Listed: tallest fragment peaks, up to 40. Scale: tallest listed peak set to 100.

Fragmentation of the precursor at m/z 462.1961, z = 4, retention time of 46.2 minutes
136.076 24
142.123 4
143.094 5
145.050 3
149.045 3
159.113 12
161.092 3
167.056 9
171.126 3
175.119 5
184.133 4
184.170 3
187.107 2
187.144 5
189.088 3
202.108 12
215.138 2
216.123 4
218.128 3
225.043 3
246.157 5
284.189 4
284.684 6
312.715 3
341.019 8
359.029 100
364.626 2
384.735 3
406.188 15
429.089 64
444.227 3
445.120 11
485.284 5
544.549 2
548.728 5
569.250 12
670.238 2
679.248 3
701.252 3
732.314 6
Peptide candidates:
1) ITSVDTADTATYYC(+57.02)AR with a calcium ion in place of two protons (+37.947 Da); the site is not settled - low
Ions assigned:
175.119 → y1
246.157 → y2
406.188 → y3
569.250 → y4
732.314 → y5
215.138 → b2
187.144 → a2
136.076 → Imm-Y

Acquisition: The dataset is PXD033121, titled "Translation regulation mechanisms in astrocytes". Material from Mus musculus was analysed. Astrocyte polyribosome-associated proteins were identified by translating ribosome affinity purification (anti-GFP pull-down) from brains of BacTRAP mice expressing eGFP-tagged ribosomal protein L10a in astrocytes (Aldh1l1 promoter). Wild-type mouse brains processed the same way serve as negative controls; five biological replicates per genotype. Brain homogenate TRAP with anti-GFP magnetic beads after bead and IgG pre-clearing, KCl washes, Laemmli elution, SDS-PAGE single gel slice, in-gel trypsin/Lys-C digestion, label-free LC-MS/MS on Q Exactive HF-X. The peptides result from digestion with trypsin. Ion dissociation was performed by HCD.